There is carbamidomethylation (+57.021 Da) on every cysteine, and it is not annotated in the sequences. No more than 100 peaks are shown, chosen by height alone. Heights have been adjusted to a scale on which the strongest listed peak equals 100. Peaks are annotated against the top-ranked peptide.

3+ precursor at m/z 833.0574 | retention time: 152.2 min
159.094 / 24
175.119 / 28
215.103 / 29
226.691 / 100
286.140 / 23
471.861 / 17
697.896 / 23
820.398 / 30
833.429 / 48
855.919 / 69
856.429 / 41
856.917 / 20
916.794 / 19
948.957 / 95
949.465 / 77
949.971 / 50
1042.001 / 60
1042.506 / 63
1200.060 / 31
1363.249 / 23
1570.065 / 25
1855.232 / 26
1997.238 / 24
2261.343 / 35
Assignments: 159.094 (imm W); 175.119 (y1+); 215.103 (b2+); 286.140 (b3+); 820.398 (y13++); 855.919 (y14++); 948.957 (y15++); 949.465 (y15++ M+1); 949.971 (y15++ M+2); 1042.001 (y16++); 1042.506 (y16++ M+1)
Proposed peptide: VDAEWWAETLRPYQSPFMDR
P(correct): 0.90
Next best: -
Modified residues: none
Explained intensity: 56%
Backbone bonds with an ion: 7 of 19
Species: Homo sapiens
Observed mass: 2496.150 Da

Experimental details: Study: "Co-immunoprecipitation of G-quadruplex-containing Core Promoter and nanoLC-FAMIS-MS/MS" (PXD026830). The sample originates from Homo sapiens. Conditions of this sample: strain: HEK293T; material: nuclear extract; extract: pull-down with biotinylated G4-containing core promoter DNA; treatment: vehicle (DMSO). Digested with trypsin. MS instrument: Orbitrap Exploris 480 | fragmentation: HCD.